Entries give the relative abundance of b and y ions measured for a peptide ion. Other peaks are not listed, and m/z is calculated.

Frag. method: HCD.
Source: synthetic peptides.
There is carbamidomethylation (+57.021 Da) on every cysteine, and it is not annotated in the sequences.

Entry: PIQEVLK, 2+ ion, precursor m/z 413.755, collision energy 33
147.11 999 y1
211.14 370 b2
260.20 370 y2
339.20 310 b3
359.27 260 y3
468.25 559 b4
488.31 230 y4
567.31 250 b5
616.37 759 y5
729.45 939 y6

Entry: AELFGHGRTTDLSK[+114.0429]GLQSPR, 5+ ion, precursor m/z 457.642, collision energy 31
136.59 10 y2²⁺
175.12 130 y1
201.09 330 b2
244.13 30 y4²⁺
272.17 230 y2
300.68 20 y5²⁺
314.17 30 b3
329.19 30 y6²⁺
359.20 629 y3
434.72 30 b8²⁺
439.24 10 y11³⁺
450.26 80 y7²⁺
461.24 20 b4
487.26 999 y4
524.95 20 y13³⁺
589.65 180 y15³⁺
593.29 190 b11²⁺
600.35 200 y5
608.65 110 y16³⁺
649.83 80 b12²⁺
657.37 769 y6
658.35 380 y11²⁺
693.34 40 b13²⁺
786.93 30 y13²⁺
815.44 80 y14²⁺
899.51 30 y7
912.48 20 y16²⁺

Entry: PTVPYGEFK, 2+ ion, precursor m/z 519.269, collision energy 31
147.11 50 y1
199.11 300 b2
294.18 90 y2
298.18 60 b3
370.68 60 y6²⁺
420.22 10 y7²⁺
423.22 20 y3
480.25 80 y4
643.31 60 y5
740.36 999 y6
744.36 10 b7
839.43 240 y7
940.48 170 y8

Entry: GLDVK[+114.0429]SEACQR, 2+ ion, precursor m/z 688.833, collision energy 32
171.11 110 b2
175.12 60 y1
286.14 450 b3
303.18 50 y2
385.21 60 b4
463.21 120 y3
496.73 220 y7²⁺
534.25 210 y4
537.75 10 b9²⁺
546.27 120 y8²⁺
603.78 50 y9²⁺
627.35 70 b5
660.32 30 y10²⁺
663.29 210 y5
714.38 10 b6
750.32 999 y6
992.46 509 y7
1091.53 70 y8
1206.55 90 y9